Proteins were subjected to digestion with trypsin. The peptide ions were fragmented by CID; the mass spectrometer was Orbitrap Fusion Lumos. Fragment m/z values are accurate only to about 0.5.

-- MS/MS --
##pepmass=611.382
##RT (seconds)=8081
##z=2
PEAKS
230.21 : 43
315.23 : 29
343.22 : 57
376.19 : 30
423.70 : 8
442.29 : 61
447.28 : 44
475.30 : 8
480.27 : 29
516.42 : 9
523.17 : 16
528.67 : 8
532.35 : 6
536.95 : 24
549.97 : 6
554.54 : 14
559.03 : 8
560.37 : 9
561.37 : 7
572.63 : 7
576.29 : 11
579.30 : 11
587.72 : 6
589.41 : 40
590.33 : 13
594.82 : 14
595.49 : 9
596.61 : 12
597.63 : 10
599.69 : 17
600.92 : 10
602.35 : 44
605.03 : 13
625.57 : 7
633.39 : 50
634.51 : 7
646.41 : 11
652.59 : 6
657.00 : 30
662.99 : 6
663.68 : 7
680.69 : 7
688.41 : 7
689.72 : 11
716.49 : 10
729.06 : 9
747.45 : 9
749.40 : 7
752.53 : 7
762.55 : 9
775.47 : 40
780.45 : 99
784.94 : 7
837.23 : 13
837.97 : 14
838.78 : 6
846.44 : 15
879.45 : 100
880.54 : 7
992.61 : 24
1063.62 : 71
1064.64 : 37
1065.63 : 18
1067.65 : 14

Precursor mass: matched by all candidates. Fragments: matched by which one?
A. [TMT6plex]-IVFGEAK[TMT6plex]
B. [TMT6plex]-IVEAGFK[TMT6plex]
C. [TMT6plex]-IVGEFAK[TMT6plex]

A. b and y ions matched in the spectrum: 12 for A, 7 for B and 9 for C.

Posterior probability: 99%
Explained peaks: 315.23 [a1], 343.22 [b1], 376.19 [y1], 442.29 [b2], 447.28 [y2], 576.29 [y3], 589.41 [b3], 590.33 [b3 iso1], 602.35 [precursor-18^2], 633.39 [y4], 634.51 [y4 iso1], 646.41 [b4], 747.45 [a5], 775.47 [b5], 780.45 [y5], 846.44 [b6], 879.45 [y6], 880.54 [y6 iso1]